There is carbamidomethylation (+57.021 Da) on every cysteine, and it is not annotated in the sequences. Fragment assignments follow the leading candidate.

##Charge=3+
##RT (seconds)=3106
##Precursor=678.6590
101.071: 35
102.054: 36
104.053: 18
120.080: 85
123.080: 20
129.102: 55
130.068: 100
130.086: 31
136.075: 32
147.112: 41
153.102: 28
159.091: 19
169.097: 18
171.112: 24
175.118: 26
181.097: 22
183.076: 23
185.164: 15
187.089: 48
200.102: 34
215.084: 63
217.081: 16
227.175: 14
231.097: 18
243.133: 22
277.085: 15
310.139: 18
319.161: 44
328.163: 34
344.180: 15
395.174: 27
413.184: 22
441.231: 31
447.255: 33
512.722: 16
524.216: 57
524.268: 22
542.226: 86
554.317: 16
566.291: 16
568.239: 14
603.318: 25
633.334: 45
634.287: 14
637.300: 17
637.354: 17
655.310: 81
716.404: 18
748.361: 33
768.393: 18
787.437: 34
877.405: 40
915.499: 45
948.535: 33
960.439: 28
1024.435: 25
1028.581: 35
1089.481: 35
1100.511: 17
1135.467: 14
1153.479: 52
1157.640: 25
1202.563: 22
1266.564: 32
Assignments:
* 147.112 = y_1 +K
* 319.161 = y_3 +GD
* 447.255 = y_4 +K
* 633.334 = y_5 +W
* 748.361 = y_6 +D
* 877.405 = y_7 +E
* 1024.435 = y_8 +M(ox)
* 512.722 = y_8++
* 1153.479 = y_9 +E
* 1266.564 = y_10 +I
* 215.084 = b_2 +(+26)-MG
* 413.184 = b_4 +PT
* 542.226 = b_5 +E
* 655.310 = b_6 +L
* 768.393 = b_7 +L
* 129.102 = y_1-H2O
* 130.086 = y_1-NH3
* 960.439 = y_8-CH4SO
* 1089.481 = y_9-CH4SO
* 1135.467 = y_9-H2O
* 568.239 = y_9-H2O++
* 1202.563 = y_10-CH4SO
* 395.174 = b_4-H2O
* 524.216 = b_5-H2O
* 637.300 = b_6-H2O
* 130.068 = a_1
* 187.089 = a_2
* 227.175 = int. LL
* 231.097 = int. TE
* 243.133 = int. EL
* 277.085 = int. EM(ox)
* 344.180 = int. TEL
* 441.231 = int. PTEL
* 554.317 = int. PTELL
* 102.054 = Imm-E
* 104.053 = Imm-M
* 159.091 = Imm-W
Best candidate: (+26)-MGPTELLIEM(ox)EDWKGDK (highly likely)
Modifications: an acetaldehyde adduct on the N-terminus and oxidation on M10 | Share of listed intensity explained: 64% | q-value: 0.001 | Species: Mus musculus | Observed mass: 2032.955 Da | Residues whose order the peaks leave open: M1-G2, P3-T4, G15-D16

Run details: The sample under study is from Mus musculus. Aged female mice were fed a high-fat diet with angiotensin II infusion to model HFpEF, then treated with semaglutide, vehicle or pair feeding, and compared with chow controls. Left ventricle and plasma proteomes were measured. Digested with trypsin. The spectra were recorded with HCD fragmentation.